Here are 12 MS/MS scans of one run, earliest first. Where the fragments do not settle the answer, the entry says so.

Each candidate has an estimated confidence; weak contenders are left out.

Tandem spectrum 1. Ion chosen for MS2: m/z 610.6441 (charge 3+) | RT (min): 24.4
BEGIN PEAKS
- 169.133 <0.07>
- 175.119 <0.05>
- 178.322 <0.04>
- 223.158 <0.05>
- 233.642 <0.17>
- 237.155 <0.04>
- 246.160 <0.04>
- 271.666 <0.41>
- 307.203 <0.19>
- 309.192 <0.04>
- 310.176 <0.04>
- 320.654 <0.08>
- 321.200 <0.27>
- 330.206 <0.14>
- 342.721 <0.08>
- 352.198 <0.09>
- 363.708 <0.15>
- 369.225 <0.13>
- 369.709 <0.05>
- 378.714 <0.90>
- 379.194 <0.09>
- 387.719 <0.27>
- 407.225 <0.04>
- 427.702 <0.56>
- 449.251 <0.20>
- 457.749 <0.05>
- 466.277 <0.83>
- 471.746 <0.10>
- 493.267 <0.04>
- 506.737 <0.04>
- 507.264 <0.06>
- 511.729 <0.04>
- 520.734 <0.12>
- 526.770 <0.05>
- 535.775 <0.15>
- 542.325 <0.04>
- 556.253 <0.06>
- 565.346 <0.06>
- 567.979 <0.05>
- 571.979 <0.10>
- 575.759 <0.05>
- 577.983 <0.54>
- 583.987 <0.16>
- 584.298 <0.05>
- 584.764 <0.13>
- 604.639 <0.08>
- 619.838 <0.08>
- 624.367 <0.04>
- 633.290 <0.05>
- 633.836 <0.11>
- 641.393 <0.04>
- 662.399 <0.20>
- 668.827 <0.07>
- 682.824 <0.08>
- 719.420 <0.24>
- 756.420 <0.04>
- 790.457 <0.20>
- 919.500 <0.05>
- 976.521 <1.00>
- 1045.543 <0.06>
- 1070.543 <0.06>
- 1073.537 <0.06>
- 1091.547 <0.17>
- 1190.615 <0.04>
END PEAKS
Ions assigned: none
Ranked matches: not identified

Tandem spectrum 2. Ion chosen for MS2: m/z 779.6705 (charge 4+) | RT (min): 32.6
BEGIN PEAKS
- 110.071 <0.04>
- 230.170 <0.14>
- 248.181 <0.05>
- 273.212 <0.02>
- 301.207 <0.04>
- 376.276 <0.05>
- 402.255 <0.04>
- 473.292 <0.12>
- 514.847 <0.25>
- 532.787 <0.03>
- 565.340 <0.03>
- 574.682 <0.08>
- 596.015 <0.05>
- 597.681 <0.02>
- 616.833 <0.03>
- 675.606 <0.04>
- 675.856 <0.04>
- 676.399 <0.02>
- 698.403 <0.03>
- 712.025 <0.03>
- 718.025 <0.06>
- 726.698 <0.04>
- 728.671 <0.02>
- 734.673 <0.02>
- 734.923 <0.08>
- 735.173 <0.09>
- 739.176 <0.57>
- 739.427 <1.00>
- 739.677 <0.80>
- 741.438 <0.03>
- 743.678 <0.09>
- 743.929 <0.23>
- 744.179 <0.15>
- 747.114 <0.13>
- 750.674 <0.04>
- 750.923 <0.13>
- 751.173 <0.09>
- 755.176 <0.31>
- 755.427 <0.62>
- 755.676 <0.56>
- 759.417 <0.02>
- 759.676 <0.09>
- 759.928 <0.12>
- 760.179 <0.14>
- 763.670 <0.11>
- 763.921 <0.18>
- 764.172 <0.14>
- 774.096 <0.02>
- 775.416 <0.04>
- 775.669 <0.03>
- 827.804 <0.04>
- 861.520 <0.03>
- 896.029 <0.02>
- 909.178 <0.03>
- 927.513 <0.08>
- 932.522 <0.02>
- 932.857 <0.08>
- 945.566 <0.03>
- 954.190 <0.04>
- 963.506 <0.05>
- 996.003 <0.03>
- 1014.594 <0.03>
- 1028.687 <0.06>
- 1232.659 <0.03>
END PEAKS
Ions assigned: none
Ranked matches: none found

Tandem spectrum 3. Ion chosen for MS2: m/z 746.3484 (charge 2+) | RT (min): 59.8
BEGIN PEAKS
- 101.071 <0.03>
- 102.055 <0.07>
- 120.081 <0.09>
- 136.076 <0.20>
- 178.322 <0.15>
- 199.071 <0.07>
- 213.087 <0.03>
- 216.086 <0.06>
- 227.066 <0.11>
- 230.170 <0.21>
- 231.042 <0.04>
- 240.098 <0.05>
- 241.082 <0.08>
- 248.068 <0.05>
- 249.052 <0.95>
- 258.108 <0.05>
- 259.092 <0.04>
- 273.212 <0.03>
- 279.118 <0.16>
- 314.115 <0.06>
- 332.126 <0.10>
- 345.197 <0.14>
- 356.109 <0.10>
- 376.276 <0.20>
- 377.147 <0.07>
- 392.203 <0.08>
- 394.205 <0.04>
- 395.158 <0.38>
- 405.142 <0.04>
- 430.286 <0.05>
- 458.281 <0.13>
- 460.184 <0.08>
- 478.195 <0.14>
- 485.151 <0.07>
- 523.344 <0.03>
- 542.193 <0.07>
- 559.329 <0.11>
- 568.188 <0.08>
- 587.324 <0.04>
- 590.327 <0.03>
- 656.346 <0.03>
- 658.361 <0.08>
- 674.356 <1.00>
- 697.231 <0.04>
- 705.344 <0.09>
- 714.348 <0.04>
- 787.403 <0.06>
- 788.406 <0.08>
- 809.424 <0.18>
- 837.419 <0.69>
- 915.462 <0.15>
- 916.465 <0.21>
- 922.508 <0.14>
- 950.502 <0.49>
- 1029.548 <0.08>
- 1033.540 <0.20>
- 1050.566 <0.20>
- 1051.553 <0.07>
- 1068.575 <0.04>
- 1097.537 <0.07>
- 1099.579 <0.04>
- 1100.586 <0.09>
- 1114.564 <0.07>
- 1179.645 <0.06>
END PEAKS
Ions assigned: none
Ranked matches: unidentified

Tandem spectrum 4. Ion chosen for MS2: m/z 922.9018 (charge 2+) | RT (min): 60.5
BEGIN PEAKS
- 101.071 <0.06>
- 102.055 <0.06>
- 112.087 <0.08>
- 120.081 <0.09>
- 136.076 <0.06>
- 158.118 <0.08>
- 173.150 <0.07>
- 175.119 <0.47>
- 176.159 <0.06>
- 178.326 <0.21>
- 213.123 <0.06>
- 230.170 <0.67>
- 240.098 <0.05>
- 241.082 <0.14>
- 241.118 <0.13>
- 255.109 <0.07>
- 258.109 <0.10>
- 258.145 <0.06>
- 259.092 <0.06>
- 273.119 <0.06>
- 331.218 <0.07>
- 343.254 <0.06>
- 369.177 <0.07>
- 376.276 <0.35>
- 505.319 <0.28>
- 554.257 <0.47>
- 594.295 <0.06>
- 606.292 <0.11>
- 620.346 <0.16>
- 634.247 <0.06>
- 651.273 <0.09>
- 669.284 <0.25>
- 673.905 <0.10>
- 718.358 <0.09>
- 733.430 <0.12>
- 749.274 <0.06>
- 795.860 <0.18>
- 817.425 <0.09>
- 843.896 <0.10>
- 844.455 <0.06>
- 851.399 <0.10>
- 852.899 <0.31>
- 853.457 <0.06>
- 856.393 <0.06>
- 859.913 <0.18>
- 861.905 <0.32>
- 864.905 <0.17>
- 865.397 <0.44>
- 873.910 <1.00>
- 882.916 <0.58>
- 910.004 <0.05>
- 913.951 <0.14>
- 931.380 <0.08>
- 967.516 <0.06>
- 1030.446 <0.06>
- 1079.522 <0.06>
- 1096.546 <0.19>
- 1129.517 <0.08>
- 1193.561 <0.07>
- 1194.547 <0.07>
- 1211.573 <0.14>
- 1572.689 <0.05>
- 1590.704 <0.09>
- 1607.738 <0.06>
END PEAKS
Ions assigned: 175.119 y1; 331.218 b1; 1096.546 b7; 1211.573 b8; 606.292 b8^2+; 273.119 y2-NH3; 651.273 y5-H3PO4; 749.274 y11-NH3^2+; 718.358 b4-NH3; 817.425 b5-NH3; 1079.522 b7-NH3; 1193.561 b8-H2O; 1194.547 b8-NH3; 1572.689 b11-H3PO4; 873.910 prec-H3PO4^2+; 112.087 imm. R-NH3; 120.081 imm. F; 136.076 imm. Y; 230.170 tag ion
Ranked matches:
1. (tmt)-TC(mmts)RVVFDDT(ph)YDR [80%]
2. anything else [20%]

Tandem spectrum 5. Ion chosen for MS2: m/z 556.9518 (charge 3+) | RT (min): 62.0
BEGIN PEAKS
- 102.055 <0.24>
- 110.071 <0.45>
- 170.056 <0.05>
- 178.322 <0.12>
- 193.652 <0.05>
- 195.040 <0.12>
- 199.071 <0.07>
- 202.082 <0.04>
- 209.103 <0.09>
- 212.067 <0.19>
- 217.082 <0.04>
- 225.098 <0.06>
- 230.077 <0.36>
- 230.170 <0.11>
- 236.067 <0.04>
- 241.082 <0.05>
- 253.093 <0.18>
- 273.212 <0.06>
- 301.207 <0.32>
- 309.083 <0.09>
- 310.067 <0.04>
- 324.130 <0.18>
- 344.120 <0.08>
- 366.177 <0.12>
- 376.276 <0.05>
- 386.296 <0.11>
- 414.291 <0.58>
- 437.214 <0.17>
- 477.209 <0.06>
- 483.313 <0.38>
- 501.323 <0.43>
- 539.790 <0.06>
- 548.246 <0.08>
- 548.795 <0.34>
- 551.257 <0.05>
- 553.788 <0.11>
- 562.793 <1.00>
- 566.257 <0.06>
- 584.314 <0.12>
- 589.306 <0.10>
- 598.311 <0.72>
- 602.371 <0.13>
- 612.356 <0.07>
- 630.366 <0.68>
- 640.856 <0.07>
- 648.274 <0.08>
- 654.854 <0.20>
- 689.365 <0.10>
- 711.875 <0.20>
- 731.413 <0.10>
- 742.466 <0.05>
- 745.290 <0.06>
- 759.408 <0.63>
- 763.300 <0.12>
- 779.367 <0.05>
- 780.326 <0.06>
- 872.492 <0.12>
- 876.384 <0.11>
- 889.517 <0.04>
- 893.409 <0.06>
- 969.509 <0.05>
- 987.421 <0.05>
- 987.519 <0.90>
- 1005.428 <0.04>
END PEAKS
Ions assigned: none
Ranked matches: no confident match

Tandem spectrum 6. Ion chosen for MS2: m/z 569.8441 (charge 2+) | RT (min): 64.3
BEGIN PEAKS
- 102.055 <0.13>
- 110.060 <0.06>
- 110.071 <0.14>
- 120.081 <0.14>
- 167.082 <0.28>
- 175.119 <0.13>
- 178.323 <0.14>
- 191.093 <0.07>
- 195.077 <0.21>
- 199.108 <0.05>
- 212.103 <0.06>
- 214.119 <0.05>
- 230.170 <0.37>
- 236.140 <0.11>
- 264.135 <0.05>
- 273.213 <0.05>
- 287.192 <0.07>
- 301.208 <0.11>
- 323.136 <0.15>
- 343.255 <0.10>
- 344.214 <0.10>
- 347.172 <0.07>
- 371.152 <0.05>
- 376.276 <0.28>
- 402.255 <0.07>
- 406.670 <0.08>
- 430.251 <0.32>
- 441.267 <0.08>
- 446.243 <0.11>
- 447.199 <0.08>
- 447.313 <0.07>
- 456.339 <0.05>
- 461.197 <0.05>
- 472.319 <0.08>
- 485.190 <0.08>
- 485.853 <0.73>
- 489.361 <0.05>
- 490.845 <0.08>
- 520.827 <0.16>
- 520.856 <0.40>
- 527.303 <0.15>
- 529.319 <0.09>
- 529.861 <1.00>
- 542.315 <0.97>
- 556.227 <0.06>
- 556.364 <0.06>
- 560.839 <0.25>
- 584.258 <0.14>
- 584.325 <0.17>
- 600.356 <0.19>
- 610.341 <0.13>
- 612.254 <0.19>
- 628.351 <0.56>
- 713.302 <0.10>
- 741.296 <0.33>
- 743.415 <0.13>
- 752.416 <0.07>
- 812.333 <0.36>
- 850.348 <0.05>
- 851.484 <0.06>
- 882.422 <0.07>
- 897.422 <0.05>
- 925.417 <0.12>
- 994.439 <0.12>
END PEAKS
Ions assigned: 175.119 y1; 343.255 b1; 456.339 b2; 851.484 b5; 520.856 prec-H3PO4^2+; 560.839 prec-H2O^2+; 230.170 tag ion
Ranked matches:
1. (tmt)-LIT(ph)TLLR [25%]
2. (tmt)-LITT(ph)LLR [10%]
3. anything else [65%]
These differ only in where the modification sits.

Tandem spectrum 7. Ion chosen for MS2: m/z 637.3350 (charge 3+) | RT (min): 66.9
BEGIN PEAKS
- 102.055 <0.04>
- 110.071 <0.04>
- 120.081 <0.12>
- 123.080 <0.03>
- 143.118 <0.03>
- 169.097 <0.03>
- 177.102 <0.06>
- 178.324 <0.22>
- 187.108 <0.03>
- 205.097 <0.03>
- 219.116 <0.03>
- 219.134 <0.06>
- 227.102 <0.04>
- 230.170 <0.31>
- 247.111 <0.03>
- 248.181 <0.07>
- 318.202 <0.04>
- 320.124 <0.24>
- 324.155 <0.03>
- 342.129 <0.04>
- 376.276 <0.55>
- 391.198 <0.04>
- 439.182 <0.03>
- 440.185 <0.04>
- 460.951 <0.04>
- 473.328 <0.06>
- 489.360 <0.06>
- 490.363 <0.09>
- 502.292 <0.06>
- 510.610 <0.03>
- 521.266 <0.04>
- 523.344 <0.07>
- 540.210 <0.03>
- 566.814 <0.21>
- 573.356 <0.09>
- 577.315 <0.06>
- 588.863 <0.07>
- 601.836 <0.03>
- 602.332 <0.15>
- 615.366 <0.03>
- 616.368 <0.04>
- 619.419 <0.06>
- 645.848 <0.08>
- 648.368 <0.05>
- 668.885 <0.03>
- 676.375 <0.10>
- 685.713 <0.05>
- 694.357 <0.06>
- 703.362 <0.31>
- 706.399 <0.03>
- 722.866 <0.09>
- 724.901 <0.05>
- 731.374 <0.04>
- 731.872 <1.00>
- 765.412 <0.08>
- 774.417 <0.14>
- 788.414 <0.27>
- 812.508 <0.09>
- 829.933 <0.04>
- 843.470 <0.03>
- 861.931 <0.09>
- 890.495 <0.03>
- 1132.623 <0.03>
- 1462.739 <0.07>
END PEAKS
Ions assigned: none
Ranked matches: none found

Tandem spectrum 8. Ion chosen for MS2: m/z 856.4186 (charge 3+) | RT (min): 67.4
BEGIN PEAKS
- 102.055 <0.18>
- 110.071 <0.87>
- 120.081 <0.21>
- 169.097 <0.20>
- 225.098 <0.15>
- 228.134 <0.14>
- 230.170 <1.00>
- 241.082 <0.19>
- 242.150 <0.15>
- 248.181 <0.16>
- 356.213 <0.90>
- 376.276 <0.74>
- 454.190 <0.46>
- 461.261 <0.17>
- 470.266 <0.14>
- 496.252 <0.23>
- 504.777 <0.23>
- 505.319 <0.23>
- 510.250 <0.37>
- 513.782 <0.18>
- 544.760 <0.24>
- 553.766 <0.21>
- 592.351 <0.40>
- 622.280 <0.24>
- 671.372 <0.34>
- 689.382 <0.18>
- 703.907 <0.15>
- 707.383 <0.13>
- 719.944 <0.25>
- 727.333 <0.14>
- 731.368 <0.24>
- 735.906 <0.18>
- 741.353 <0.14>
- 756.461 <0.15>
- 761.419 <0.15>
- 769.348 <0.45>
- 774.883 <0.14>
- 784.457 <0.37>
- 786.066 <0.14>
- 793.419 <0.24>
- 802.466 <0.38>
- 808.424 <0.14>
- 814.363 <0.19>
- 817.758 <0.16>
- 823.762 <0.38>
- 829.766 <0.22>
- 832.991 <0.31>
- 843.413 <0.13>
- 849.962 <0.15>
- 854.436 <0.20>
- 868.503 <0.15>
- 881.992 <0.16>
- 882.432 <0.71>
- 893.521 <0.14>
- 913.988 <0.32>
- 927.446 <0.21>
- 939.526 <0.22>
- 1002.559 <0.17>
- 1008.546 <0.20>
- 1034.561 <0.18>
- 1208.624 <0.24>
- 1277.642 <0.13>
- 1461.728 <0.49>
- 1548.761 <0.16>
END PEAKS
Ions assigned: none
Ranked matches: none found

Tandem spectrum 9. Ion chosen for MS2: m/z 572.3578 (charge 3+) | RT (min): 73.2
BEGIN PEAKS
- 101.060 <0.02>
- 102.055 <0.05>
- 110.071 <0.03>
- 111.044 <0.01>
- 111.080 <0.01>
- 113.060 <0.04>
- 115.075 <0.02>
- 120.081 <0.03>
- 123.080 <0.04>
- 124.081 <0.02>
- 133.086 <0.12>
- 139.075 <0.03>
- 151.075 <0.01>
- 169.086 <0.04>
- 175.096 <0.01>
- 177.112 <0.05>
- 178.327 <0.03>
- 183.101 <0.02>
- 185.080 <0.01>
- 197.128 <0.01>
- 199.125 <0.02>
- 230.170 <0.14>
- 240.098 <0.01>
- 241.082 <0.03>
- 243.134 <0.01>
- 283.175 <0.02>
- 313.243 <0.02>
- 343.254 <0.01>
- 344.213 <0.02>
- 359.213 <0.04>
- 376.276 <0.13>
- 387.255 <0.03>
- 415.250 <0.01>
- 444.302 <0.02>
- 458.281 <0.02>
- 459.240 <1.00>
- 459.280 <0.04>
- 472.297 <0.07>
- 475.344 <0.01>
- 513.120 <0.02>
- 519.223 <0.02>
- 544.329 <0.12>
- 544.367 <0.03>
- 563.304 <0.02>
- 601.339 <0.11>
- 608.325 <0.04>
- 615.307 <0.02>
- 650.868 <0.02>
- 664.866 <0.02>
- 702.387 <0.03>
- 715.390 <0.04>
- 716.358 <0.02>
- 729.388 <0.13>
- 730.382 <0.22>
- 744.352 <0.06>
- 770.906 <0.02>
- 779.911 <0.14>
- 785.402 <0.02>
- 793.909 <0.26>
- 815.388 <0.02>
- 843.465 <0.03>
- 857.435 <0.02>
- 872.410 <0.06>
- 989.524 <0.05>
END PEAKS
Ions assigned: none
Ranked matches: none found

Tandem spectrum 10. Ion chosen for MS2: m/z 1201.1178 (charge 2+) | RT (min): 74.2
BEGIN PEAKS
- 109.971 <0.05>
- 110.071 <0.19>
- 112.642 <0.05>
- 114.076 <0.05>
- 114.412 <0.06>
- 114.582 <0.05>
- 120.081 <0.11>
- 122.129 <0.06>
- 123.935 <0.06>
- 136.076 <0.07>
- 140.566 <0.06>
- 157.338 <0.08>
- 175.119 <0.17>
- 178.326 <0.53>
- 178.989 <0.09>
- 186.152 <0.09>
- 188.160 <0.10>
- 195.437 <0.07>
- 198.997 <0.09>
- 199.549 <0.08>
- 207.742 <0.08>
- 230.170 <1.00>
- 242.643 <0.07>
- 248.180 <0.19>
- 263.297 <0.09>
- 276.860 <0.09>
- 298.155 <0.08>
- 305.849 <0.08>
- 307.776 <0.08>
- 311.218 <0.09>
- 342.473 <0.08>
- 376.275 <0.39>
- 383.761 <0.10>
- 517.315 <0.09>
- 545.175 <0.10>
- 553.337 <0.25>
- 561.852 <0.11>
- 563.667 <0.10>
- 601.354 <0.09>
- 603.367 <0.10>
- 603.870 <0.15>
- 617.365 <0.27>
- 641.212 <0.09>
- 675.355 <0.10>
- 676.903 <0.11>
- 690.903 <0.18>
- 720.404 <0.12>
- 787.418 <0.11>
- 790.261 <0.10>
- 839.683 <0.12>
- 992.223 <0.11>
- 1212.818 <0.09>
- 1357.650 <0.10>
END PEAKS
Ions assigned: none
Ranked matches: unidentified

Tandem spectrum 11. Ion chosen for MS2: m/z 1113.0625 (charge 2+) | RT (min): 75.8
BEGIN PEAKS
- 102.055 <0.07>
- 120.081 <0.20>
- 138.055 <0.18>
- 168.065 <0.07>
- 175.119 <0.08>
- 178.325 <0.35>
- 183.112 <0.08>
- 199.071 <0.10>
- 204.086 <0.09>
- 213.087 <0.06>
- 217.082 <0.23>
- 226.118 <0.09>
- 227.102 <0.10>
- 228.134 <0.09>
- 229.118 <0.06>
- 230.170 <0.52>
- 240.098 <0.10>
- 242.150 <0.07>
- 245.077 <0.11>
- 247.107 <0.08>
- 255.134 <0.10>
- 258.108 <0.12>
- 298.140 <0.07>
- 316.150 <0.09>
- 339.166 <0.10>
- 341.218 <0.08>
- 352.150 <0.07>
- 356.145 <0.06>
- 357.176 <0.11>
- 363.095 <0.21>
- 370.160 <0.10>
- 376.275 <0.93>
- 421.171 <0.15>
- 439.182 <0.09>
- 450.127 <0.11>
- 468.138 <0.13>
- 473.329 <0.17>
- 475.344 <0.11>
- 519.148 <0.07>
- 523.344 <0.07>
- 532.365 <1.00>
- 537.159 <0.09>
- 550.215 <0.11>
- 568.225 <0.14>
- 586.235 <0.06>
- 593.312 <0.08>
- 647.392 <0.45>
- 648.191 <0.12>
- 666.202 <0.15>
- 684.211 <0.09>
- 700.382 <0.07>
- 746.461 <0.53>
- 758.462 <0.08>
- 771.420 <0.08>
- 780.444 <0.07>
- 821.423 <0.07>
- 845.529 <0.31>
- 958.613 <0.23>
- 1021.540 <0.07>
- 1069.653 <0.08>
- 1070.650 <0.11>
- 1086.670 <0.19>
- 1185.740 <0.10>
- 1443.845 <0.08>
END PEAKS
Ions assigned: none
Ranked matches: unidentified

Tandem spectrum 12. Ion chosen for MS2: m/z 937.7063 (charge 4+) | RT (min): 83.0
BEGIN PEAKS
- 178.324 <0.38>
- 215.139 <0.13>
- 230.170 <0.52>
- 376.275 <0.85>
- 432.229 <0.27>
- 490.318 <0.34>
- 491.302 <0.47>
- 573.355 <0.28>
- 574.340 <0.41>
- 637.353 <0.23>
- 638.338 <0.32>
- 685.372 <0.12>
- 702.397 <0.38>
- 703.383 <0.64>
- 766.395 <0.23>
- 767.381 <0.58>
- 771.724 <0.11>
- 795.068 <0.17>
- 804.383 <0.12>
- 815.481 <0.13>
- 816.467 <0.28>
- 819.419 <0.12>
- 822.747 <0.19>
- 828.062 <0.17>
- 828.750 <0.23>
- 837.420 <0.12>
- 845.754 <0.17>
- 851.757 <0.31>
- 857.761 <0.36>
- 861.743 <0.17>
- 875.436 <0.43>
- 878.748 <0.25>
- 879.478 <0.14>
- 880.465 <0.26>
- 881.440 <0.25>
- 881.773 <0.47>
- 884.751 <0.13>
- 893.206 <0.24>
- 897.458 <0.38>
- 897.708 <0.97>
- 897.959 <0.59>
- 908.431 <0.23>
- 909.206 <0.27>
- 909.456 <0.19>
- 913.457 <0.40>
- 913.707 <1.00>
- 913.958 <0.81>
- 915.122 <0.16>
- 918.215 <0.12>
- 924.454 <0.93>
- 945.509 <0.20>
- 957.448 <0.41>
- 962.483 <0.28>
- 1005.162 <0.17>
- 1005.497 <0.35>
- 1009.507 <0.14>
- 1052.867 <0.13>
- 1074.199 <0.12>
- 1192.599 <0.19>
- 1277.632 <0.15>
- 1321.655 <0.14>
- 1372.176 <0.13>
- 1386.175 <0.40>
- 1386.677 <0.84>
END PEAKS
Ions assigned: none
Ranked matches: not identified

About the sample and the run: Sampled organism(s): Mus musculus. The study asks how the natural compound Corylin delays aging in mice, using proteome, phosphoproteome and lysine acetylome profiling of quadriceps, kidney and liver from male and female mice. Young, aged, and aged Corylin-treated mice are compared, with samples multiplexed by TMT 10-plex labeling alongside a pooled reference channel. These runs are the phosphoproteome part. Conditions of this sample: strain: C57BL/6J; material: quadriceps muscle; extract: TiO2 phosphopeptide enrichment (acetyl-lysine flow-through); sex: male; mixed groups: young, aged, aged + Corylin, pooled reference. Protein cleavage by trypsin. The instrument in this experiment was Orbitrap Fusion Lumos.